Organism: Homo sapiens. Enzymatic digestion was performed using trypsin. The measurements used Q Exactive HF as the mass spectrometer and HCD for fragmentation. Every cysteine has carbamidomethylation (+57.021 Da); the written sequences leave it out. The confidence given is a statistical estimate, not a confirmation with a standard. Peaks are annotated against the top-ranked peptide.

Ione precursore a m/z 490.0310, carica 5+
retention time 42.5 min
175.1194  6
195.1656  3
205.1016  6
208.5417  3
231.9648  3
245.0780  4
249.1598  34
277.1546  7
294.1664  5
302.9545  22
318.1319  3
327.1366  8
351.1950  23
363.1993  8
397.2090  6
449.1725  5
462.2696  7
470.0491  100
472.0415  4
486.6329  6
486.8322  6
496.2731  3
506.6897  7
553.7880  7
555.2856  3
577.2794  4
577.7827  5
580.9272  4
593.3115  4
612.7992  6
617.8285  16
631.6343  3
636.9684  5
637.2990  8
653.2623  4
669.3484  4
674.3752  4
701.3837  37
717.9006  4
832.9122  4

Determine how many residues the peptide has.
Length: 20 residues.

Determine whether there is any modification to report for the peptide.
None to report.

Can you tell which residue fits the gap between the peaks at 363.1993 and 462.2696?
The match is valine (V): gap 99.0703, residue mass 99.0684.

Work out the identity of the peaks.
ion	m/z
y1+	175.12
y3+	363.20
y4+	462.27
y5+	593.31
y8++	496.27
y9++	553.79
y10++	617.83
y11++	674.38
y12++	717.90
y14++	832.91
y16+++	636.97
b2+	294.17
b3++	205.10
b5+	653.26
b5++	327.14
b7++	449.17
b8++	506.69
b14+++	580.93
b5-H2O++	318.13
parent-NH3^5	486.63
parent-NH3^5 M+1	486.83
y16+++ M+1	637.30

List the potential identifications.
* RHDEDEDDSLKDRELMVTSR, confident, 99%

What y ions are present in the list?
y1, y3, y4, y5, y8, y9, y10, y11, y12, y14 and y16.